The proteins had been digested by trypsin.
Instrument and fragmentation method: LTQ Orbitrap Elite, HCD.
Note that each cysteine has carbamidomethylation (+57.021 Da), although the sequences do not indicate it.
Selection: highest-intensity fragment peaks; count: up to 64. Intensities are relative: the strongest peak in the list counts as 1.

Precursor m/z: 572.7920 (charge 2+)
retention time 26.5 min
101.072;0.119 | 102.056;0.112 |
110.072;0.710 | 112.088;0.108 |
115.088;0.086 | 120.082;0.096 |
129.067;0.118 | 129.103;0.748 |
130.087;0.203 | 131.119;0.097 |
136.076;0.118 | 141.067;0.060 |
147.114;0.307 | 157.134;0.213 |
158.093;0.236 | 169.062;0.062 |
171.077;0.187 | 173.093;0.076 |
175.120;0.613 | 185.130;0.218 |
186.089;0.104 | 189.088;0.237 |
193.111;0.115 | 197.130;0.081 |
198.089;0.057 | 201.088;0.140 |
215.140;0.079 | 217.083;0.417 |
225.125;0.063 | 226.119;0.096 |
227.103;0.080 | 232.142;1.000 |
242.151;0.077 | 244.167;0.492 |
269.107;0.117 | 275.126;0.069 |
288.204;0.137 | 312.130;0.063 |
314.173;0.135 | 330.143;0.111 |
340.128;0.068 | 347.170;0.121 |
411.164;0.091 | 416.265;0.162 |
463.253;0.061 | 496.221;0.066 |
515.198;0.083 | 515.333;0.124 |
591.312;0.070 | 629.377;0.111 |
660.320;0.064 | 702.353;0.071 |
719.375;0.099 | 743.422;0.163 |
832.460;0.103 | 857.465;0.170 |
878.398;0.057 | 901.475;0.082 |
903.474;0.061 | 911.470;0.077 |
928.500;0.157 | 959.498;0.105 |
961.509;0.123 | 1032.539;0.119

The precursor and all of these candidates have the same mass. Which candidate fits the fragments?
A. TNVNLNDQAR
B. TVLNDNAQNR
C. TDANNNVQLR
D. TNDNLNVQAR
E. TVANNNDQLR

The answer is C. Match counts for b and y ions: 1 for A, 1 for B, 9 for C, 1 for D and 3 for E.

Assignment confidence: high, 99%
Peak identities:
175.120	y1
217.083	b2
189.088	a2
158.093	y1-NH3
857.465	y7
743.422	y6
416.265	y3
928.500	y8
288.204	y2
515.333	y4
101.072	immonium Q
629.377	y5
112.088	immonium R-NH3
911.470	y8-NH3
Looks chimeric with: IAEIQQQTSK/2 at m/z 573.31, with y1 147.114, b2 185.130, b3 314.173, y4 463.253, y5 591.312, y6 719.375, y7 832.460, y9 1032.539